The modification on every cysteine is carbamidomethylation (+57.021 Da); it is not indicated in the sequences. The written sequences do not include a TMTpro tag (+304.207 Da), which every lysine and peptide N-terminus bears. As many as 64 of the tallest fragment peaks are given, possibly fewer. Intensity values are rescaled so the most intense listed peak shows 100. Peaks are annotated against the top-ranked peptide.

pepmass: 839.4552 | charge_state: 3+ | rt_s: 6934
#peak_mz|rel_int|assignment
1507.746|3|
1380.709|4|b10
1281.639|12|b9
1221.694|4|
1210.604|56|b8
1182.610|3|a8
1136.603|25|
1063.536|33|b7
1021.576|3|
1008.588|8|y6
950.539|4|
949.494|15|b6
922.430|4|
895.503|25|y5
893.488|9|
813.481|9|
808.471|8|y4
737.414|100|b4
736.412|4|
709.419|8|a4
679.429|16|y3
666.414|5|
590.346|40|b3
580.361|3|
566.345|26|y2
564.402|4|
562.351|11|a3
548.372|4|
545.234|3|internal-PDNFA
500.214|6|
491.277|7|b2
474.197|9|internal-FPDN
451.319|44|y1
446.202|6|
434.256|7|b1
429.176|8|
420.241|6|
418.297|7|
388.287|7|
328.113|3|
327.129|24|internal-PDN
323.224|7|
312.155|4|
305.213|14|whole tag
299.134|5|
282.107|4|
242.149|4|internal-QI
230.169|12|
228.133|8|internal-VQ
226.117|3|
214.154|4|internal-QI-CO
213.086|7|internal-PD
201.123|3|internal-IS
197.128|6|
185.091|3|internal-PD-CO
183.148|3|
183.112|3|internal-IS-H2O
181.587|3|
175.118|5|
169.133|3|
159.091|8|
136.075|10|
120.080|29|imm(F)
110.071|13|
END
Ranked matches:
* EGVFPDNFAVQISELDK [99%]
Modified residues: only the fixed ones; Theoretical neutral mass: 2515.3456 Da; Precursor mass error: -0.7 ppm; Intensity explained: 72%; Bond coverage: 15 of 16; Protein: CD2-associated protein (Cd2ap, Q9JLQ0); Protein positions: 317-333; Organism: Mus musculus; Neutral mass: 2515.344 Da

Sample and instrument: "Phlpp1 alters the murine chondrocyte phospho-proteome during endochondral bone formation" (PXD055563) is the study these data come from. Origin (species): Mus musculus. Experimental condition: material: chondrocytes; extract: total protein (unenriched); fraction: 02. The peptides result from digestion with trypsin. What were the spectra measured on? Orbitrap Fusion Lumos.